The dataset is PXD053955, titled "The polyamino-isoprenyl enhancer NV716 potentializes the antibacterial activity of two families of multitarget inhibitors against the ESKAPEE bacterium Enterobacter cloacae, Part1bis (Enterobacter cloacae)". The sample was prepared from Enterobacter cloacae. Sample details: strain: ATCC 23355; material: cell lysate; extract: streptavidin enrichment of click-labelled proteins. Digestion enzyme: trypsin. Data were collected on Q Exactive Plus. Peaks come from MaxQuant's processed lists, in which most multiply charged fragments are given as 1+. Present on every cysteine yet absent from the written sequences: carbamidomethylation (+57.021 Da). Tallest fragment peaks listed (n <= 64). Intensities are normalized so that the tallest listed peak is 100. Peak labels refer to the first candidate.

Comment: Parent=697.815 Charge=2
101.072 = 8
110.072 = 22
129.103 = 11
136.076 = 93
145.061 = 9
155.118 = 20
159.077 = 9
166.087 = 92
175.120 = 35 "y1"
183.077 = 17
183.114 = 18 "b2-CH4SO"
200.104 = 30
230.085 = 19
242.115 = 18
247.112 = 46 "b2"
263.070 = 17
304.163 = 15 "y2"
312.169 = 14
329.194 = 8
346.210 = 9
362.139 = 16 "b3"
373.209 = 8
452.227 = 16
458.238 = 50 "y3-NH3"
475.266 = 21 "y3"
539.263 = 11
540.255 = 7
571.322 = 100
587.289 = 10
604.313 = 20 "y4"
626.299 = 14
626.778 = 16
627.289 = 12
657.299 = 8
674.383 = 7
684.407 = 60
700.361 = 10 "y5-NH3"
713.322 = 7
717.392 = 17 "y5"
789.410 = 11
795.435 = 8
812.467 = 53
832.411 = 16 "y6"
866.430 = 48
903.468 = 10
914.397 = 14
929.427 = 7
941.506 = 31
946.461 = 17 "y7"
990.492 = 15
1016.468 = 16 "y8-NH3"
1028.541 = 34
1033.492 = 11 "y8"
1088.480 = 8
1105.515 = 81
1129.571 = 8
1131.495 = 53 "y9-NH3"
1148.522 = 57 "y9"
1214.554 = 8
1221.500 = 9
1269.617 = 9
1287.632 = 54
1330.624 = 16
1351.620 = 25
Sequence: VM[Oxidation]DSNDLEK[Carbamyl]ER
Confidence in the match: 0.90
Chemical formula: C54H91N17O24S; Monoisotopic mass: 1393.6144 Da; Bonds covered: 9 of 10